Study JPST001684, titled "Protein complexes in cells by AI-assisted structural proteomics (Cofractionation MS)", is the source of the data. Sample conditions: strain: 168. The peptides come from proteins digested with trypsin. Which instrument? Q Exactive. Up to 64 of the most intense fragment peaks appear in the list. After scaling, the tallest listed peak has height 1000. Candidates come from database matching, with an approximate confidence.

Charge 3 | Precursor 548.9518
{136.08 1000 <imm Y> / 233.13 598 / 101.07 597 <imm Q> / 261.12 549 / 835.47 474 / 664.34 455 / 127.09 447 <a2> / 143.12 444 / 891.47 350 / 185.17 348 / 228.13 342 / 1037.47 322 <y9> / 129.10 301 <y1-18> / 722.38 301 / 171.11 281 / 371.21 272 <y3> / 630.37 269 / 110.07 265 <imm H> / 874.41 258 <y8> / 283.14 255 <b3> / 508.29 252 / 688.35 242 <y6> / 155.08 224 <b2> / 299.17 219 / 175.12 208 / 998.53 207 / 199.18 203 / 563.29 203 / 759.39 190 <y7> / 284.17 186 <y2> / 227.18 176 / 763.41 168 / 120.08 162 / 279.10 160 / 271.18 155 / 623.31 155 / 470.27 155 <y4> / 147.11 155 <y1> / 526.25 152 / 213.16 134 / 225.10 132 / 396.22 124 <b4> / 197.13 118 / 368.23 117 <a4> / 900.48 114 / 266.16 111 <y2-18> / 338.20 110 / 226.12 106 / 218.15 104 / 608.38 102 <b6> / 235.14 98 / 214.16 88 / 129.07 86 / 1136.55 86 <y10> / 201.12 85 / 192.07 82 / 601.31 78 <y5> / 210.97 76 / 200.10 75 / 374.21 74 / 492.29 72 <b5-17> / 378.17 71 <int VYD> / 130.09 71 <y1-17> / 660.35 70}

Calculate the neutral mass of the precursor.
That works out to 1643.834 Da: (m/z − 1.00728) × 3.

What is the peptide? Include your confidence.
* GPQIIVYDASMVSHK (99%)